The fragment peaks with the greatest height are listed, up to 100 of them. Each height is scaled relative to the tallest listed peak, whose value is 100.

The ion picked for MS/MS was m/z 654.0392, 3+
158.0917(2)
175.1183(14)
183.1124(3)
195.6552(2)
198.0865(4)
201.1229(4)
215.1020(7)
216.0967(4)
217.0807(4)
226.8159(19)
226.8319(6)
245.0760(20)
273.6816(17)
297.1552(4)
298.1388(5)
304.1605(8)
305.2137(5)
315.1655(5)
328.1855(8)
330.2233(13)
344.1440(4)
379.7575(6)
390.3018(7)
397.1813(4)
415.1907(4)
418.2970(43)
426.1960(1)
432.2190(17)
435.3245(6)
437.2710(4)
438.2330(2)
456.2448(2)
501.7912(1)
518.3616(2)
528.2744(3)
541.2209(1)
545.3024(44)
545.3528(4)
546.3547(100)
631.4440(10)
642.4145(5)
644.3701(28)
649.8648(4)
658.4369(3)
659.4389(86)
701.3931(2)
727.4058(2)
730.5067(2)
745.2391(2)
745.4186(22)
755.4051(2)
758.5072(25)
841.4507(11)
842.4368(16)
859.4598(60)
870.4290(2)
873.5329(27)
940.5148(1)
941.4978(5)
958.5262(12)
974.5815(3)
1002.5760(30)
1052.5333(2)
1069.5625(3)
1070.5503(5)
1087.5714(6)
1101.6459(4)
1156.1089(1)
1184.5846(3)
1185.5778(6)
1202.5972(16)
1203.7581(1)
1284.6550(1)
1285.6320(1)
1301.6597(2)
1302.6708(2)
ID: [+304.2071]-IQLVDEVNTVIQER [very strong]
Molecular formula: C79[13C]7H147N21[15N]2O28; Precursor error: -0.2 ppm; Share of listed intensity explained: 86%; Bonds covered: 13 of 13; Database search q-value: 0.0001; Source protein: Uncharacterized protein (Bd0500, Q6MQG8); Position in protein: 93-106; Organism: Bdellovibrio bacteriovorus; Observed mass: 1959.096 Da; Stretches of unproven order: none
Fragment assignments:
- 175.1183: y1
- 304.1605: y2
- 432.2190: y3
- 545.3024: y4
- 644.3701: y5
- 745.4186: y6
- 859.4598: y7
- 958.5262: y8
- 1087.5714: y9
- 1202.5972: y10
- 1301.6597: y11
- 418.2970: b1
- 546.3547: b2
- 659.4389: b3
- 758.5072: b4
- 873.5329: b5
- 1002.5760: b6
- 1101.6459: b7
- 158.0917: y1-NH3
- 415.1907: y3-NH3
- 528.2744: y4-NH3
- 727.4058: y6-H2O
- 841.4507: y7-H2O
- 842.4368: y7-NH3
- 940.5148: y8-H2O
- 941.4978: y8-NH3
- 1069.5625: y9-H2O
- 1070.5503: y9-NH3
- 1184.5846: y10-H2O
- 1185.5778: y10-NH3
- 642.4145: b3-NH3
- 390.3018: a1
- 518.3616: a2
- 631.4440: a3
- 974.5815: a6
- 183.1124: int(TV-H2O)
- 198.0865: int(NT-H2O)
- 201.1229: int(TV)
- 215.1020: int(VD)
- 216.0967: int(NT)
- 217.0807: int(DE-CO)
- 245.0760: int(DE)
- 297.1552: int(VNT-H2O)
- 315.1655: int(VNT)
- 328.1855: int(LVD)
- 344.1440: int(VDE)
- 456.2448: int(QLVD)
- 305.2137: cleaved tag
- 1302.6708: y11 isotope

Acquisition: The sample was sourced from Bdellovibrio bacteriovorus HD100. Proteins were digested with trypsin. Measurements were performed with Orbitrap Fusion Lumos as the instrument.